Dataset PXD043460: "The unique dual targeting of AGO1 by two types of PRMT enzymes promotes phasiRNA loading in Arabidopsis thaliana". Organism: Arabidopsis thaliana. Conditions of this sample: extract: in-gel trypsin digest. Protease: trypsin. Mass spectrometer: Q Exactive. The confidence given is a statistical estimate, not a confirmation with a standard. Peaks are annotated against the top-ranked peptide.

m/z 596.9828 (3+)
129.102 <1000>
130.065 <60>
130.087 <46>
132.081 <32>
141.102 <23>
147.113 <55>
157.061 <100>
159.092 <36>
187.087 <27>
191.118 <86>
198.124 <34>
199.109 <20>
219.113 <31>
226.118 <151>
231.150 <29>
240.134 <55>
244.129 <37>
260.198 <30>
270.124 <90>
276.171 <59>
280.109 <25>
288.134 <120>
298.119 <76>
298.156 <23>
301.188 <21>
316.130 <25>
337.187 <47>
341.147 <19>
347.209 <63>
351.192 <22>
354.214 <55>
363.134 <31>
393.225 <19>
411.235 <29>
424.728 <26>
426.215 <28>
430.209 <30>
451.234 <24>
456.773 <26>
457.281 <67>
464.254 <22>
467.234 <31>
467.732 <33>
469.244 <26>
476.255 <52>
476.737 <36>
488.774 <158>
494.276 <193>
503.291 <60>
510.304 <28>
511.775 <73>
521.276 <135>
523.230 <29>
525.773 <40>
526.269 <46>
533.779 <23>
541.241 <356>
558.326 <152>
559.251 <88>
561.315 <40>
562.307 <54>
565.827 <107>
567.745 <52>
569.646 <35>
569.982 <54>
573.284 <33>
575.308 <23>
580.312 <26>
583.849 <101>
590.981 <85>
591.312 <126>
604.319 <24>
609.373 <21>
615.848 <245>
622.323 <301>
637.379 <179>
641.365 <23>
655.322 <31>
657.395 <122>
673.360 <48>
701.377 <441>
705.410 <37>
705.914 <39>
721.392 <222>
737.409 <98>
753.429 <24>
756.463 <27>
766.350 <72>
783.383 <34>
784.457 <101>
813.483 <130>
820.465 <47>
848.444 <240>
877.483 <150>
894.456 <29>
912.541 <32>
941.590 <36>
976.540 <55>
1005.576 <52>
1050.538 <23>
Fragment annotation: 147.113 [y1], 260.198 [y2], 464.254 [y4], 521.276 [y5], 622.323 [y6], 721.392 [y7], 820.465 [y8], 877.483 [y9], 1005.576 [y10], 503.291 [y10^2], 615.848 [y12^2], 673.360 [y13^2], 737.409 [y14^2], 316.130 [b2], 559.251 [b4], 129.102 [y1-18], 130.087 [y1-17], 558.326 [y6-64], 657.395 [y7-64], 756.463 [y8-64], 813.483 [y9-64], 583.849 [y12-64^2], 641.365 [y13-64^2], 705.410 [y14-64^2], 298.119 [b2-18], 426.215 [b3-18], 541.241 [b4-18], 766.350 [b6-18], 894.456 [b7-18], 1050.538 [b9-18], 525.773 [b9-18^2], 526.269 [b9-17^2], 575.308 [b10-18^2], 288.134 [a2], 590.981 [parent-18^3], 591.312 [parent-17^3], 341.147 [int(DPQ)], 354.214 [int(PQK)], 363.134 [int(TGGM[Oxidation])], 411.235 [int(PQKG)], 430.209 [int(WKD)], 469.244 [int(KDPQ)], 510.304 [int(PQKGV)], 609.373 [int(PQKGVV)], 159.092 [immonium W], 705.914 [y14-64^2 isotope]
Peptide matches:
  EWKDPQKGVVTGGM[Oxidation]IK - 99%
PTMs: oxidation on M14 | Calculated mass: 1787.9240 Da | Explained intensity: 57% | Bonds covered: 12 of 15 | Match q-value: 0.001 | Precursor neutral mass: 1787.927 Da